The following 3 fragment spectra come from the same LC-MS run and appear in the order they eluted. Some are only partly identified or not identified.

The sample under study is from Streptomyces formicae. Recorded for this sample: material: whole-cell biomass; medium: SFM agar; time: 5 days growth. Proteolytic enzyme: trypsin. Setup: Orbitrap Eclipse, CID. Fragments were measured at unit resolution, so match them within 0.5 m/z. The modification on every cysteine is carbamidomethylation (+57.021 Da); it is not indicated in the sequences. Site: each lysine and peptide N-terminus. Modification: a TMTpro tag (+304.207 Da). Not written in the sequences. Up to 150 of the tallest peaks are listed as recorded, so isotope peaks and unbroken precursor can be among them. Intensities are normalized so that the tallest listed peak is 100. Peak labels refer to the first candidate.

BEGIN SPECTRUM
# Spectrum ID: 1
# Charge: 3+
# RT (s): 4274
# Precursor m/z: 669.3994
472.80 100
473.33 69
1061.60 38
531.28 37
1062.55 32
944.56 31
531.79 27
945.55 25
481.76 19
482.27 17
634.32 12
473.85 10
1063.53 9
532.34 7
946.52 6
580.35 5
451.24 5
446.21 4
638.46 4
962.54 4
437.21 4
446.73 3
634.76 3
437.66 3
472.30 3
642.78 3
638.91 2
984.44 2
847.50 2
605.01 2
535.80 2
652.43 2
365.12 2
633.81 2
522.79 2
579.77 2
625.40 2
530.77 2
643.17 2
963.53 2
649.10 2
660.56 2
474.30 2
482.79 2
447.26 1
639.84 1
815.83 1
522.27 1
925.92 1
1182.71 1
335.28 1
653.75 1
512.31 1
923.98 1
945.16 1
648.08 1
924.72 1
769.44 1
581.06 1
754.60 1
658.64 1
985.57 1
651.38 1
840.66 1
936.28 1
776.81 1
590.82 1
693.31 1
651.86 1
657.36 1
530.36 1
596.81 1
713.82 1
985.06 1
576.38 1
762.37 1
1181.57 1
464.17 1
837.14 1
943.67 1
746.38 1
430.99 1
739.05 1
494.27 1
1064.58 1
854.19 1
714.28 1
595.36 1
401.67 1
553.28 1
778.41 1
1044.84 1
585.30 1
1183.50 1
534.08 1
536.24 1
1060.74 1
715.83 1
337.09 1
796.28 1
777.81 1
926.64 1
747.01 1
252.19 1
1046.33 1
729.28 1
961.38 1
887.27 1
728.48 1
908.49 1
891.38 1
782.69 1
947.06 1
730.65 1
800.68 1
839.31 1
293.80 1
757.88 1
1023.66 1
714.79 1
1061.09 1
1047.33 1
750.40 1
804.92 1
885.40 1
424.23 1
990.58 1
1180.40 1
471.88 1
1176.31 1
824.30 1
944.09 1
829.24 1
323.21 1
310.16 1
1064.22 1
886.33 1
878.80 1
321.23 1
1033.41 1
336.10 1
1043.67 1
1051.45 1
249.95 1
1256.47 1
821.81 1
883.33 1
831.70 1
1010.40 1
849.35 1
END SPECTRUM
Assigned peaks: y1 at 451.24, y2 at 580.35, y5 at 847.50, y6 at 944.56, b6^2+ at 446.21, b7 at 962.54, b7^2+ at 481.76, b8 at 1061.60, b8^2+ at 531.28, b7-18^2+ or y6^2+ at 472.80, b7 isotope at 963.53, b8 isotope at 1062.55
Best match: VTVDTAAVPPGIEK with an M+1 precursor
Confidence: fairly confident
Other possibilities: -
Calculated monoisotopic mass: 2004.1752 Da

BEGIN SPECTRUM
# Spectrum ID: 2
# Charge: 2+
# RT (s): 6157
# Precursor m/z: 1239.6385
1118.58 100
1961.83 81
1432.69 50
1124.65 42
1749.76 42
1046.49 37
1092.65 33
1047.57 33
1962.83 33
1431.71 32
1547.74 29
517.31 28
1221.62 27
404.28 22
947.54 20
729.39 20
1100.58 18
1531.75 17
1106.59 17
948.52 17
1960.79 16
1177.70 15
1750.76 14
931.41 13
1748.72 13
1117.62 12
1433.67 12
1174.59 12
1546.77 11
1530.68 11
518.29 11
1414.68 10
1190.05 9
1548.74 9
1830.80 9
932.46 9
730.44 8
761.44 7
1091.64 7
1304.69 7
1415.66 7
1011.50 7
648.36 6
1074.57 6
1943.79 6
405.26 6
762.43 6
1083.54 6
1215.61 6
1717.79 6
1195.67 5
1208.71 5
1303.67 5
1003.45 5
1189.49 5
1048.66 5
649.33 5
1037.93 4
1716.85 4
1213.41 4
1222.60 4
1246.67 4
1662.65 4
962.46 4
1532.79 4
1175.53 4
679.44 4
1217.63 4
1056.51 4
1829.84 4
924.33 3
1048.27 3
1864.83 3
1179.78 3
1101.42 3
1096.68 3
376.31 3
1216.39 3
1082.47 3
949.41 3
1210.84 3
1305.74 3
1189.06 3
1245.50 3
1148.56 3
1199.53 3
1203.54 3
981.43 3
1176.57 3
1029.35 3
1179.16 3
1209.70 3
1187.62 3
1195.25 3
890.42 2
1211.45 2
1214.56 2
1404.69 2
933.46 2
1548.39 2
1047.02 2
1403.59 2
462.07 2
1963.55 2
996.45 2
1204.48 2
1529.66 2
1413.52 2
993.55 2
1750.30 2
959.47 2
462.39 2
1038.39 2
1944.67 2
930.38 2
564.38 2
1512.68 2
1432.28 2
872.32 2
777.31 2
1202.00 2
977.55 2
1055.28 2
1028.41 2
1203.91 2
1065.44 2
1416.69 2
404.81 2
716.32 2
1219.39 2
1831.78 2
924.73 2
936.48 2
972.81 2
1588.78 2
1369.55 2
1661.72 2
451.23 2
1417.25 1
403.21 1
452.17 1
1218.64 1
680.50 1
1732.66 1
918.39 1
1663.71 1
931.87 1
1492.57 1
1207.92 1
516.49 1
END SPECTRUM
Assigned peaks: y5 at 648.36, y6 at 761.44, y7 at 890.42, y8 at 947.54, y11 at 1303.67, y12 at 1432.69, y13 at 1547.74, y14 at 1662.65, y15 at 1749.76, y16 at 1864.83, y17 at 1961.83, y17^2+ at 981.43, y18^2+ at 1037.93, b1 at 404.28, b2 at 517.31, b4 at 729.39, b6 at 931.41, b8 at 1175.53, b9 at 1246.67, b11 at 1531.75, b12 at 1588.78, b13 at 1717.79, b14 at 1830.80, y10-17 at 1215.61, y13-17 at 1530.68, y17-18 at 1943.79, a1 at 376.31, a10 at 1404.69, y9 or b7 at 1046.49, b10-18 or y12-18 at 1414.68, b2 isotope at 518.29, b4 isotope at 730.44, b8 isotope at 1176.57, y12 isotope at 1433.67, b11 isotope at 1532.79, y14 isotope at 1663.71, b14 isotope at 1831.78, y17-18 isotope at 1944.67, y17 isotope at 1962.83
Best match: VLPDSDDQ[Deamidated]AWVGELWSLSR
Confidence: leaning
Other possibilities: VLPDSDDQAWVGELWSLSR with an M+1 precursor (doubtful)

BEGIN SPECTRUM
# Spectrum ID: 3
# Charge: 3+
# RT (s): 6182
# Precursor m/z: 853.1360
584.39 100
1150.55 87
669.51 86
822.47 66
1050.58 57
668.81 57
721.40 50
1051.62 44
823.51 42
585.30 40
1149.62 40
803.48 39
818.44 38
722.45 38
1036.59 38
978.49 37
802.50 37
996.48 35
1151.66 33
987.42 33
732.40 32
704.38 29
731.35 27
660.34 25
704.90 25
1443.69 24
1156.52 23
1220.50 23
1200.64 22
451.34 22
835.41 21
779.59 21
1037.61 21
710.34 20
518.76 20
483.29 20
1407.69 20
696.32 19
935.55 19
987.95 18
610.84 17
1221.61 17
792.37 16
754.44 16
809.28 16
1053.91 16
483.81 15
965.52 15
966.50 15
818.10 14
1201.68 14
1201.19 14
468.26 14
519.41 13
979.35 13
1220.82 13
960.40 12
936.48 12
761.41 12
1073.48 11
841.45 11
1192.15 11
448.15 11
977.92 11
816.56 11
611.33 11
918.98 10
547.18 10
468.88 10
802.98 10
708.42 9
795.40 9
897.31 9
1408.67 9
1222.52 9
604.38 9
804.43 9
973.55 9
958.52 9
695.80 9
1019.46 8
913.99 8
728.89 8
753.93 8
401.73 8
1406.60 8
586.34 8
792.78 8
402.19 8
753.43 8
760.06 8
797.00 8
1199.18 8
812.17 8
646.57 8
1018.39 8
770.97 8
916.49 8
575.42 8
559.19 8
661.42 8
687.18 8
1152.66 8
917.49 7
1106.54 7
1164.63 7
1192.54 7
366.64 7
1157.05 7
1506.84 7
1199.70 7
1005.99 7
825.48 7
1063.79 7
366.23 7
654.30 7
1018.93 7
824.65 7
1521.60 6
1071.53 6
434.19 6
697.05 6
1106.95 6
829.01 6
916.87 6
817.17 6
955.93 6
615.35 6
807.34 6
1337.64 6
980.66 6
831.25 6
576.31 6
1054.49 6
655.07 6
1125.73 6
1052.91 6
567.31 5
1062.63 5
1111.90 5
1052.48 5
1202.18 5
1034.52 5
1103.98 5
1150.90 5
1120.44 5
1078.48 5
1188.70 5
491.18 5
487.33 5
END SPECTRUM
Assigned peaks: y5 at 487.33, y6 at 584.39, y7 at 721.40, y8 at 822.47, y9 at 935.55, y9^2+ at 468.26, y10 at 1050.58, y11 at 1149.62, y11^2+ at 575.42, y12^2+ at 610.84, y14^2+ at 761.41, y15^2+ at 797.00, y17^2+ at 913.99, y19^2+ at 1005.99, b1 at 434.19, b3 at 660.34, b5 at 802.50, b6 at 965.52, b7 at 1036.59, b9 at 1337.64, b9^2+ at 669.51, b10^2+ at 704.90, b11^2+ at 754.44, b14^2+ at 918.98, b15^2+ at 987.42, b17^2+ at 1071.53, b19^2+ at 1156.52, b20^2+ at 1192.15, b12-18^2+ at 802.98, b15-18^2+ at 978.49, y6 isotope at 585.30, b3 isotope at 661.42, y8 isotope at 823.51, y9 isotope at 936.48, b7 isotope at 1037.61, y10 isotope at 1051.62
Best match: ELIAAYAN[Deamidated]WAVDLTHPAAVAR
Confidence: leaning
Other possibilities: ELIAAYANWAVDLTHPAAVAR with an M+1 precursor (doubtful)